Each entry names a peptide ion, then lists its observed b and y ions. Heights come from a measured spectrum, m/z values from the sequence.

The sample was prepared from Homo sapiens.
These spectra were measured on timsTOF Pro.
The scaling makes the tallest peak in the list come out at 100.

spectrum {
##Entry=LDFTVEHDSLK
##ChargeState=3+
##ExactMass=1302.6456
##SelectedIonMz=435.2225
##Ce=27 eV
414.217;89 <y7(2+)>, 462.256;65 <y4>, 595.788;88 <y10(2+)>, 599.315;34 <y5>, 728.357;52 <y6>,
827.426;44 <y7>, 928.473;32 <y8>, 1044.463;100 <b9>
}

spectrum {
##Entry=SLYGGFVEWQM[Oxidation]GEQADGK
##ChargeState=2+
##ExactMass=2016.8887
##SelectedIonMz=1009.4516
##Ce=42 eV
319.161;46 <y3>, 390.198;100 <y4>, 478.230;14 <b5>, 625.298;50 <b6>, 704.321;36 <y7>,
724.366;50 <b7>, 853.409;35 <b8>, 979.415;31 <y9>, 1165.494;6 <y10>, 1699.742;34 <b15>
}

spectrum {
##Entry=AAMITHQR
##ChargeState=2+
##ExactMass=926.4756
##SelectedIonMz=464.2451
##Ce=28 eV
274.122;51 <b3>, 303.178;47 <y2>, 440.236;100 <y3>, 541.284;87 <y4>, 654.368;47 <y5>,
785.409;34 <y6>, 856.446;45 <y7>
}

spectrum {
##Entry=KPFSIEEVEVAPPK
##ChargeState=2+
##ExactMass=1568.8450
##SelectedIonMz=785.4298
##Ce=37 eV
341.218;100 <y3>, 373.223;30 <b3>, 412.255;67 <y4>, 511.324;47 <y5>, 573.340;55 <b5>,
640.366;46 <y6>, 702.382;43 <b6>, 739.435;32 <y7>, 831.425;39 <b7>, 868.477;38 <y8>,
930.493;24 <b8>, 997.520;35 <y9>, 1059.536;30 <b9>, 1110.604;28 <y10>, 1158.604;30 <b10>,
1197.636;55 <y11>, 1229.641;63 <b11>, 1344.705;47 <y12>
}

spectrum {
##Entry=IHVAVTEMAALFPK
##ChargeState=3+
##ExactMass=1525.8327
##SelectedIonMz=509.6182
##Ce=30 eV
350.219;72 <b3>, 391.234;57 <y3>, 421.256;96 <b4>, 476.750;75 <b9(2+)>, 504.265;57 <y9(2+)>,
520.324;31 <b5>, 575.355;50 <y5>, 646.392;43 <y6>, 750.414;100 <b7>
}

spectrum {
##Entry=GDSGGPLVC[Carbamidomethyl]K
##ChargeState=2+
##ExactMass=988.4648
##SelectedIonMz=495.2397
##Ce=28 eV
406.212;74 <y3>, 519.296;56 <y4>, 616.349;72 <y5>, 673.370;100 <y6>, 730.392;62 <y7>,
817.424;94 <y8>
}

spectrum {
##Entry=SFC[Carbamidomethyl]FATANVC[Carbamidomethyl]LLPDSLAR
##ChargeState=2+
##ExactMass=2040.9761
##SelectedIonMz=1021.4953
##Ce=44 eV
446.272;70 <y4>, 658.352;100 <y6>, 714.292;48 <b6>, 771.436;53 <y7>, 785.329;43 <b7>,
884.520;41 <y8>, 998.440;12 <b9>, 1044.551;29 <y9>, 1143.619;44 <y10>, 1257.662;11 <y11>,
1328.699;43 <y12>, 1429.747;48 <y13>
}

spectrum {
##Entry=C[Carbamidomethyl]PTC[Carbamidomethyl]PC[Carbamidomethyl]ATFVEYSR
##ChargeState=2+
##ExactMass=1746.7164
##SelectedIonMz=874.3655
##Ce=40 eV
359.138;90 <b3>, 425.214;81 <y3>, 519.169;81 <b4>, 554.257;100 <y4>, 616.222;34 <b5>,
653.325;58 <y5>, 776.252;77 <b6>, 800.394;89 <y6>, 901.441;25 <y7>, 948.337;8 <b8>,
972.479;66 <y8>, 1132.509;20 <y9>, 1229.562;74 <y10>, 1389.593;18 <y11>
}

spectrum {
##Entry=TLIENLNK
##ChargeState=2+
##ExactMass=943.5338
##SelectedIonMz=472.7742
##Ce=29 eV
261.156;100 <y2>, 374.240;58 <y3>, 488.283;47 <y4>, 617.325;91 <y5>, 730.409;58 <y6>,
843.493;41 <y7>
}

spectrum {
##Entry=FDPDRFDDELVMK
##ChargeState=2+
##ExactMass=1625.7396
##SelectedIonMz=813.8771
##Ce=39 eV
263.103;20 <b2>, 278.153;100 <y2>, 377.222;45 <y3>, 490.306;75 <y4>, 619.348;38 <y5>,
631.283;48 <b5>, 734.375;86 <y6>, 893.379;70 <b7>, 996.471;58 <y8>, 1008.406;27 <b8>,
1137.448;41 <b9>, 1152.572;91 <y9>, 1250.532;48 <b10>, 1267.599;19 <y10>, 1349.601;23 <b11>,
1480.641;51 <b12>
}

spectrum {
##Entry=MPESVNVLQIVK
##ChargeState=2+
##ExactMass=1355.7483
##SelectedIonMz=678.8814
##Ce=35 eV
445.175;36 <b4>, 487.324;72 <y4>, 544.244;49 <b5>, 600.408;57 <y5>, 658.286;46 <b6>,
699.476;44 <y6>, 757.355;100 <b7>, 813.519;49 <y7>, 912.588;27 <y8>, 998.498;36 <b9>,
999.620;64 <y9>, 1111.582;16 <b10>, 1128.662;33 <y10>, 1225.715;6 <y11>
}

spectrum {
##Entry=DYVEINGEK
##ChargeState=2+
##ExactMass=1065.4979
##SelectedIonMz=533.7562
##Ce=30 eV
279.098;71 <b2>, 333.177;58 <y3>, 447.220;62 <y4>, 560.304;34 <y5>, 689.346;100 <y6>,
788.415;53 <y7>, 951.478;26 <y8>
}

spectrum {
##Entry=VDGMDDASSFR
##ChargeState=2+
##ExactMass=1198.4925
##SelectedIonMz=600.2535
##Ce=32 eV
272.124;40 <b3>, 496.251;41 <y4>, 518.192;31 <b5>, 567.289;43 <y5>, 682.315;90 <y6>,
797.342;100 <y7>, 928.383;51 <y8>, 985.404;96 <y9>, 1100.431;52 <y10>
}

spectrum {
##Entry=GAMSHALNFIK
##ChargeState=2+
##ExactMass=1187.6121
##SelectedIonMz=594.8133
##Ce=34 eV
260.197;43 <y2>, 407.265;85 <y3>, 484.197;70 <b5>, 521.308;53 <y4>, 555.234;84 <b6>,
634.392;100 <y5>, 668.318;39 <b7>, 705.429;98 <y6>, 782.361;100 <b8>, 842.488;38 <y7>,
929.430;66 <b9>, 929.520;95 <y8>, 1060.561;78 <y9>
}